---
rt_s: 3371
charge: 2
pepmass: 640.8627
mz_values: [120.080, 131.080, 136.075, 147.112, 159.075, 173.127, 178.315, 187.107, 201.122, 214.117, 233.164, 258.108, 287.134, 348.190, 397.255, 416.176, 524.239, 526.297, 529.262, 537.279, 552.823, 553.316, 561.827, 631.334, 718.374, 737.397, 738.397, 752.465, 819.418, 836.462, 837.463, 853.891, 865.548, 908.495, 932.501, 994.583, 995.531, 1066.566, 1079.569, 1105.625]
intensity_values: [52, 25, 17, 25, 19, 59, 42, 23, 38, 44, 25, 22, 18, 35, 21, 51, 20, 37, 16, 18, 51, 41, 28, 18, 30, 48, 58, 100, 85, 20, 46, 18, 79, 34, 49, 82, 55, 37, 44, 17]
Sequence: SAQEILLEHLK
Match confidence: 99%
Mods: none | Elemental formula: C57H97N15O18 | Intensity explained: 45% | Backbone bonds with an ion: 7 of 10 | Observed mass: 1279.711 Da
Ion assignments: 131.08: a2, 147.11: y1, 159.08: b2, 258.11: int. QE, 287.13: b3, 397.26: y3, 416.18: b4, 526.30: y4, 529.26: b5, 552.82: y9-H2O++, 553.32: y9-NH3++, 561.83: y9++, 738.40: b7-NH3, 752.47: y6, 865.55: y7, 994.58: y8, 1105.63: y9-NH3

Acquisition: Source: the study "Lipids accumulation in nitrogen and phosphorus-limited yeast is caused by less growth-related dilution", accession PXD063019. Species in the dataset: Yarrowia lipolytica and Rhodotorula toruloides. Sample conditions: strain: IFO0880; material: cells; method: label-free data-dependent acquisition, Orbitrap Fusion Lumos. The peptides come from proteins digested with trypsin. For these spectra the fragmentation method was HCD.